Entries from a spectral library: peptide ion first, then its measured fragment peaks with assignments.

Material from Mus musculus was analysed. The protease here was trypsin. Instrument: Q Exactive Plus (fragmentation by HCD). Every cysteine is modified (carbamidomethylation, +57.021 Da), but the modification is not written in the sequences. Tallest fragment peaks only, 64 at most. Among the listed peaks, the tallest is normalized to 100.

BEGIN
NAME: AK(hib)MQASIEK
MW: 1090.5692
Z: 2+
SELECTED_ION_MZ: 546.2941
Mass	RA (%)	annotation
104.053	3.2	imm M
110.071	2.5
129.103	11.2	y_1-H2O
130.087	7.4	y_1-NH3
147.113	12.0	y_1
149.075	3.5
152.107	14.9
155.119	4.4
159.092	3.3
170.118	100.0
173.129	5.1	SI-CO internal
175.119	2.5
183.113	2.3	SI-H2O internal
187.145	7.2
200.104	3.5	QA internal
201.124	8.7	SI internal
215.140	9.7	IE-CO internal
240.134	3.6
243.080	2.3
243.135	18.5	IE internal
251.140	2.4
254.151	3.9
258.146	13.8	y_2-H2O
258.182	13.1	a_2
260.107	13.8	MQ internal
268.166	3.5	b_2-H2O
269.124	2.5	QAS-H2O internal
269.151	17.6	b_2-NH3
270.181	9.6
276.156	14.0	y_2
286.177	35.0	b_2
287.136	2.9	QAS internal
288.203	4.0
319.161	2.4
331.144	8.7	MQA internal
346.182	2.2	K(hib)M internal
355.200	2.2
382.209	4.1
383.196	3.1
389.241	9.5	y_3
397.240	2.8
400.166	11.6
401.206	2.4	ASIE internal
417.217	3.8	b_3
418.175	7.2	MQAS internal
434.188	3.4
474.240	3.2	K(hib)MQ internal
476.274	16.4	y_4
503.272	3.3
510.772	3.1	y_8²⁺
511.266	2.5
513.250	5.4
529.278	2.1
561.305	2.9
648.324	3.9
657.361	5.8	y_6-H2O
658.346	12.9	y_6-NH3
660.305	2.1
675.369	18.2	y_6
771.373	3.3
788.400	3.0	y_7-H2O
793.474	6.7
806.411	68.5	y_7
862.459	4.5
END
Chance of being right: 90%

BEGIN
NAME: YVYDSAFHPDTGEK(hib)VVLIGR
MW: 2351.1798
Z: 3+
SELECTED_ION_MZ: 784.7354
Mass	RA (%)	annotation
110.072	24.3	imm H
119.049	2.3
120.081	4.8	imm F
136.076	100.0	imm Y
152.107	3.5
152.194	1.8
152.305	2.1
158.093	1.9	y_1-NH3
170.118	8.0
173.478	7.6
175.119	4.7	y_1
187.144	5.0
190.123	2.5
215.113	2.1	y_2-NH3
215.139	2.1
232.141	6.8	y_2
235.120	4.5	HP internal
235.145	77.1	a_2
235.173	1.9
257.141	2.7	FH-CO internal
263.140	15.6	b_2
279.098	3.6	YD internal
285.135	5.6	FH internal
345.225	5.6	y_3
348.121	2.8	YDS-H2O internal
366.130	4.1	YDS internal
371.131	2.0
415.208	2.7
419.157	4.4
437.167	2.6	YDSA internal
443.204	2.1	SAFH internal
458.311	8.3	y_4
510.274	1.9
530.237	3.0
556.244	2.3
557.378	10.6	y_5
558.234	3.9
656.448	6.6	y_6
676.278	1.9
685.393	2.4	y_12²⁺
693.298	10.2
714.328	2.0	PDTGEK(hib) internal
721.297	10.6
744.912	8.6	y_13-H2O²⁺
745.926	2.9
753.922	8.7	y_13²⁺
792.371	2.1
862.426	2.6
870.578	4.9	y_7
906.495	3.7	y_16²⁺
964.005	4.2	y_17²⁺
999.634	1.8	y_8
1036.518	2.1	y_18-H2O²⁺
1037.033	2.5	y_18-NH3²⁺
1045.534	11.6	y_18²⁺
1056.643	3.9	y_9
1095.053	2.0
1157.700	13.4	y_10
1272.723	5.6	y_11
1351.750	2.3	y_12-H2O
1352.757	3.5	y_12-NH3
1369.774	58.5	y_12
1506.833	4.7	y_13
1935.504	2.3
END
Chance of being right: 90%

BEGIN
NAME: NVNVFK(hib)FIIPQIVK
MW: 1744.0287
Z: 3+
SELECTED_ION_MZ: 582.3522
Mass	RA (%)	annotation
115.087	2.8
120.081	55.8	imm F
127.087	5.0
129.103	4.5	y_1-H2O
130.087	4.1	y_1-NH3
141.103	8.1
147.113	9.2	y_1
152.108	6.4
169.098	8.7
170.118	46.9
186.124	60.7	a_2
187.145	12.1
198.124	5.5	PQ-CO internal
199.181	4.4
214.119	40.0	b_2
226.119	57.5	PQ internal
233.166	7.3	FI-CO internal
242.115	2.3
246.182	6.8	y_2
261.161	4.3	FI internal
292.693	7.2	y_5²⁺
311.135	2.4	b_3-NH3
311.208	3.1
323.172	2.7
328.163	23.3	b_3
334.214	6.4	FK(hib)-CO internal
339.204	50.6	IPQ internal
341.176	2.8
359.266	12.9	y_3
361.188	8.3	NVF internal
362.209	14.6	FK(hib) internal
394.720	2.5	b_6²⁺
399.236	4.2	a_4
410.278	4.9
424.294	2.8
427.231	22.9	b_4
438.273	19.5	PQIV internal
452.289	7.6	IIPQ internal
461.278	3.6	VFK(hib) internal
470.304	3.4	y_4-NH3
475.296	3.5	K(hib)FI internal
476.243	2.5
487.328	5.1	y_4
509.278	5.6	FK(hib)F internal
529.277	4.0
546.307	2.7	a_5
549.342	3.2
551.358	3.9
557.271	6.2	b_5-NH3
558.286	2.9
574.301	10.2	b_5
575.316	10.3
584.379	100.0	y_5
591.327	3.1
684.370	2.7
697.464	26.9	y_6
722.392	3.9
754.391	2.7
771.408	6.0	b_6-NH3
788.434	9.8	b_6
810.548	13.2	y_7
918.474	3.0	b_7-NH3
935.508	5.4	b_7
957.616	12.7	y_8
END
Chance of being right: 90%

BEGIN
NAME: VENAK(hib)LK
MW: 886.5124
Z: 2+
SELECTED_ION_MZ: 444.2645
Mass	RA (%)	annotation
104.071	6.8
110.072	4.6
129.103	10.6	y_1-H2O
130.087	5.3	y_1-NH3
147.113	10.2	y_1
149.045	9.1
152.107	10.3
156.102	2.3
158.092	2.7
167.056	22.8
170.118	42.7
175.119	3.6
183.113	3.6
186.088	2.0
187.145	27.6
201.124	51.4	a_2
223.064	3.2
225.044	10.9
226.082	3.2
229.119	15.5	b_2
242.186	2.0	y_2-H2O
243.135	2.4
244.094	3.2
260.198	16.5	y_2
285.135	1.5
286.176	8.3
297.120	5.3	ENA-H2O internal
299.062	1.6
300.228	6.3
314.144	3.0
315.129	4.8	ENA internal
324.987	5.8
328.224	3.5
332.157	1.8
341.017	5.6
342.997	7.6
343.163	1.7	b_3
352.198	2.2
359.029	100.0
365.180	2.5
382.210	5.4
383.193	5.0
399.261	2.3	AK(hib)L internal
400.220	41.0	NAK(hib) internal
417.248	2.1
426.234	12.7
427.248	1.5
428.213	1.7
474.330	16.7	y_3
501.269	1.6
511.251	5.0
512.248	2.0
513.304	2.0	NAK(hib)L internal
528.276	1.8
529.260	4.3	ENAK(hib) internal
545.367	11.5	y_4
546.287	3.9
555.351	2.3
642.382	5.4	y_5-NH3
659.411	30.3	y_5
670.380	1.8
770.445	6.3	y_6-H2O
771.433	4.5	y_6-NH3
788.454	22.8	y_6
END
Chance of being right: 90%